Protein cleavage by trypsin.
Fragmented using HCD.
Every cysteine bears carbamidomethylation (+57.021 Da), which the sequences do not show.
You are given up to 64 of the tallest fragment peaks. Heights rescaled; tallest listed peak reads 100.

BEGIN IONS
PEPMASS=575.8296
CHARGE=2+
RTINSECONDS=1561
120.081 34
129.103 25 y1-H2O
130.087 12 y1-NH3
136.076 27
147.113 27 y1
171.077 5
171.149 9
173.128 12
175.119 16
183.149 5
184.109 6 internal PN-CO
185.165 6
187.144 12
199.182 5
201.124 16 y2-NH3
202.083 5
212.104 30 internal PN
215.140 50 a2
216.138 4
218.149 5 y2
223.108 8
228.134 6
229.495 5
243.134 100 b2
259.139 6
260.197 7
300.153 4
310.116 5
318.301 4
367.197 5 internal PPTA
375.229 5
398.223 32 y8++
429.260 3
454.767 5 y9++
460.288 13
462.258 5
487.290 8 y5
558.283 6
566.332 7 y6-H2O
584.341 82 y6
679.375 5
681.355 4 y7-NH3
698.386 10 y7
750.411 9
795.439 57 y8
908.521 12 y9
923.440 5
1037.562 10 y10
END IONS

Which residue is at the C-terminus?
It is lysine (K).

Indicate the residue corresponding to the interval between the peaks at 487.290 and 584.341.
Gap 97.051: proline (P), residue mass 97.053.

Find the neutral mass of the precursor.
1149.645 Da, obtained as 2 × (m/z − 1.00728).

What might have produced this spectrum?
IELPNPPTAAK (secure)

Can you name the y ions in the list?
y1, y2, y5, y6, y7, y8, y9 and y10.